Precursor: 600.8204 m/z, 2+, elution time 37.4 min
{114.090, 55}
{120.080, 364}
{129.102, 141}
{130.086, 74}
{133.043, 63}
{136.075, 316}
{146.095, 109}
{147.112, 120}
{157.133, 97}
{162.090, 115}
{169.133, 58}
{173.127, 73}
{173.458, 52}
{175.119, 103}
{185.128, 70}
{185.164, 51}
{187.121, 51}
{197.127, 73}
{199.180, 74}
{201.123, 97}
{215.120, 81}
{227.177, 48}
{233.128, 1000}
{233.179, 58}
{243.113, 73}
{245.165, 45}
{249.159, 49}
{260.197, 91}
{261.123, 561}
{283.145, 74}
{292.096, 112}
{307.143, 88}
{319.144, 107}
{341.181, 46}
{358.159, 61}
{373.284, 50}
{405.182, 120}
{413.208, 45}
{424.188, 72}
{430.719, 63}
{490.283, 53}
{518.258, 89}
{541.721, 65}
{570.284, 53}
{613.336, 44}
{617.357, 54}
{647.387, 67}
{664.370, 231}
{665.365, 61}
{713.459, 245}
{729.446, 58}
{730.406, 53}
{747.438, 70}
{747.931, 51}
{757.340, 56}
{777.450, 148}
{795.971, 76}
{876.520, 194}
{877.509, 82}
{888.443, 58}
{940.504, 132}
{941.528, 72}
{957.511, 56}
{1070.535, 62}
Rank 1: (ac)-AFYLGSM(ox)LIK 0.80; alternatively something unlisted 0.20
Observed mass: 1199.626 Da
Assignments: {"imm F": 120.08, "y1-H2O": 129.10, "y1-NH3": 130.09, "imm Y": 136.08, "y1": 147.11, "int LI-CO": 199.18, "int LI": 227.18, "a2": 233.13, "b2-H2O": 243.11, "y2": 260.20, "b2": 261.12, "int GSM(ox)": 292.10, "y3": 373.28, "int LGSM(ox)": 405.18, "b3": 424.19, "y6": 664.37, "y7-CH4SO": 713.46, "y7": 777.45, "y8-CH4SO": 876.52, "y8": 940.50}

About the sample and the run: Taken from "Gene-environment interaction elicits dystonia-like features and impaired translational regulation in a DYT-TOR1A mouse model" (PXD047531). The sample under study is from Mus musculus. Recorded for this sample: material: cerebral cortex; treatment: naive (no nerve injury); fraction: 5. Proteins were digested with trypsin. Data were collected with HCD fragmentation on Orbitrap Fusion.